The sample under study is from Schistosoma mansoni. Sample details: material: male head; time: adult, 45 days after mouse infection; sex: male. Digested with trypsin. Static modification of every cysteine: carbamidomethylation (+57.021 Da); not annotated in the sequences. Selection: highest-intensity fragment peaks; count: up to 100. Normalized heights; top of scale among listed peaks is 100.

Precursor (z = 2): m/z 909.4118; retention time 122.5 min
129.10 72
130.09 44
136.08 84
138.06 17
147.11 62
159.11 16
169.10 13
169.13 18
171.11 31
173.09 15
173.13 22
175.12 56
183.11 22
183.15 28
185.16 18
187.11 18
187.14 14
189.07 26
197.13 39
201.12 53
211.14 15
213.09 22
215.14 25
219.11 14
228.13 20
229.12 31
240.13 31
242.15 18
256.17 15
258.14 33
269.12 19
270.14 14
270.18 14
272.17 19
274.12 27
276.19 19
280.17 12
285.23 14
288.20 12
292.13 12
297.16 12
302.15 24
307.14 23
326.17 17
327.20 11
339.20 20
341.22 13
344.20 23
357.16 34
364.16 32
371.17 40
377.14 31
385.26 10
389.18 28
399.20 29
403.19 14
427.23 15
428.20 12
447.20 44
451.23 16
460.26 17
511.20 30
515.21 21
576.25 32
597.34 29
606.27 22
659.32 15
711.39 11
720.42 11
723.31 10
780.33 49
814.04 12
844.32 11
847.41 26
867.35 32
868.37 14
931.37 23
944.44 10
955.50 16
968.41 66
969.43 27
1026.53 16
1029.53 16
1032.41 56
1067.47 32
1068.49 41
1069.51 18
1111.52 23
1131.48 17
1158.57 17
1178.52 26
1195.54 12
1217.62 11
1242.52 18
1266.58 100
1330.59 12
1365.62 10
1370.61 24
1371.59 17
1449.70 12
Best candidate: MGLSVAQVTSGFEM[Oxidation]GCK
Confidence: almost certain
Monoisotopic mass: 1816.8158 Da
Backbone bonds with an ion: 12 of 16
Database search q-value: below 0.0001
Observed mass: 1816.809 Da
Peak identities: y1-H2O+ at 129.10; y1-NH3+ at 130.09; y1+ at 147.11; b2+ at 189.07; b3+ at 302.15; y2+ at 307.14; y3+ at 364.16; b4-H2O+ at 371.17; b4+ at 389.18; y4-CH4SO+ at 447.20; y4+ at 511.20; y5-CH4SO+ at 576.25; y6-CH4SO+ at 723.31; y7-CH4SO+ at 780.33; y7+ at 844.32; y8+ at 931.37; y9-CH4SO+ at 968.41; y9+ at 1032.41; y10+ at 1131.48; y11-CH4SO+ at 1195.54; y11-NH3+ at 1242.52; y12-CH4SO+ at 1266.58; y12+ at 1330.59